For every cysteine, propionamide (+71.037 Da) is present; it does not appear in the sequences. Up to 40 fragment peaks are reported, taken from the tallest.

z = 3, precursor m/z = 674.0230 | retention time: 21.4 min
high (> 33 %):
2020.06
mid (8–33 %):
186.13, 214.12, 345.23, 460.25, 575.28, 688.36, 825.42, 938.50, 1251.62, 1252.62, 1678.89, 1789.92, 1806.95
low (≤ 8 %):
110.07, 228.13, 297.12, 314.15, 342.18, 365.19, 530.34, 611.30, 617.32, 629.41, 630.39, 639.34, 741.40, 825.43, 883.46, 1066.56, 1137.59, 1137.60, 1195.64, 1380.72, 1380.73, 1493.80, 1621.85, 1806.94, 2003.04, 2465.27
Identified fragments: 2020.06 (precursor+) | 825.42 (y7+) | 688.36 (y6+) | 1678.89 (y15+) | 938.50 (y8+) | 186.13 (a2+) | 575.28 (y5+) | 345.23 (y3+) | 1806.95 (y16+) | 460.25 (y4+) | 1789.92 (y16-NH3+) | 1252.62 (y11+) | 214.12 (b2+) | 1137.60 (y10+) | 110.07 (immonium H) | 342.18 (b3+) | 1195.64 (b11+) | 1493.80 (y13+) | 1066.56 (y9+) | 883.46 (b8+) | 1380.72 (y12+) | 228.13 (internal VQ) | 1621.85 (y14+)
Candidates, best first: {"NVQGQLKDAQLHLDDAVR": 0.99}
Mods: none
Formula: C85H142N28O29
Calculated monoisotopic mass: 2019.0498 Da
Explained intensity: 80%
Cleavages seen: 14 of 17
Neutral mass: 2019.047 Da

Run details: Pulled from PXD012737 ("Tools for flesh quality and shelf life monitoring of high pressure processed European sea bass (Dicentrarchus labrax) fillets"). Organism: Dicentrarchus labrax. The study tests how high pressure processing (600 MPa, 25 °C, 5 min) affects the quality and shelf life of European sea bass fillets stored at 2 °C, compared with unprocessed control fillets. Label-free SWATH-MS proteomics was run on pooled myofibrillar and sarcoplasmic protein extracts from control and processed fillets after short-term and long-term storage. Sample details: run type: pooled QC. Protease for the digest: trypsin. These spectra were measured on TripleTOF 5600.